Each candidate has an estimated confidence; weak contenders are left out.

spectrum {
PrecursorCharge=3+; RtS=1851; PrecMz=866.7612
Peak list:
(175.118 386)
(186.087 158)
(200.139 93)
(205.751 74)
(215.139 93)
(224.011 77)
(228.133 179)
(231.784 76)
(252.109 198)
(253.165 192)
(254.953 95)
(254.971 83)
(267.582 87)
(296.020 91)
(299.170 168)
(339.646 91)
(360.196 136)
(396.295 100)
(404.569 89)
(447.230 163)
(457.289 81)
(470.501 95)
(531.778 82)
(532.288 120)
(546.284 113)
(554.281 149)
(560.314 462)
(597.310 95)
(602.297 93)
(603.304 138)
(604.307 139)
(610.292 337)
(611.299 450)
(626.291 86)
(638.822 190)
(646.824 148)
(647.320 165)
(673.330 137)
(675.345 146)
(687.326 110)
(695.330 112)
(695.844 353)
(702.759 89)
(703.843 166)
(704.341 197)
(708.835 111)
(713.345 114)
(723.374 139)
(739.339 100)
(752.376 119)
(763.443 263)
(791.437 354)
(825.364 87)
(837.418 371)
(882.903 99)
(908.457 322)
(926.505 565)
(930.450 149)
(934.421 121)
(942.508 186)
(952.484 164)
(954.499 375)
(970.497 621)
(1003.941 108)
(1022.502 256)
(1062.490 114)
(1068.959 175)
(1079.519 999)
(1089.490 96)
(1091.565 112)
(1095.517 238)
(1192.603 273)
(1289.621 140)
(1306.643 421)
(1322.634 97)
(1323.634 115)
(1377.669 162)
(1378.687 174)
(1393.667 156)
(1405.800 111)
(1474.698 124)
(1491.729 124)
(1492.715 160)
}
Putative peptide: IRLTGSYYH[+15.9949]NANLGNANIYSANR - moderate
Explained peaks: [(175.118, "y_1"), (186.087, "internal-NA"), (200.139, "internal-NL-CO"), (215.139, "internal-LT"), (228.133, "internal-NL"), (253.165, "b_2-NH3"), (299.170, "internal-ANL"), (360.196, "y_3"), (447.230, "y_4"), (554.281, "b_9++"), (602.297, "b_10-H2O++"), (610.292, "y_5"), (611.299, "b_10++"), (646.824, "b_11++"), (647.320, "b_11++ isotope"), (695.330, "b_12-NH3++"), (703.843, "b_12++"), (704.341, "b_12++ isotope"), (723.374, "y_6"), (739.339, "y_20+++"), (763.443, "a_7"), (791.437, "b_7"), (837.418, "y_7"), (908.457, "y_8"), (926.505, "a_8"), (954.499, "b_8"), (1022.502, "y_9"), (1062.490, "y_10-NH3"), (1079.519, "y_10"), (1192.603, "y_11"), (1289.621, "y_12-NH3"), (1306.643, "y_12"), (1377.669, "y_13"), (1474.698, "y_14-NH3"), (1491.729, "y_14")]

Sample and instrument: The specimen is from Flavobacterium johnsoniae UW101. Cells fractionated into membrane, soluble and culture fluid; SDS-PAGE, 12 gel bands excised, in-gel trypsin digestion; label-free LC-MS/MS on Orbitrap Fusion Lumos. Cleavage enzyme: trypsin. The experiment used Orbitrap Fusion Lumos as its mass spectrometer.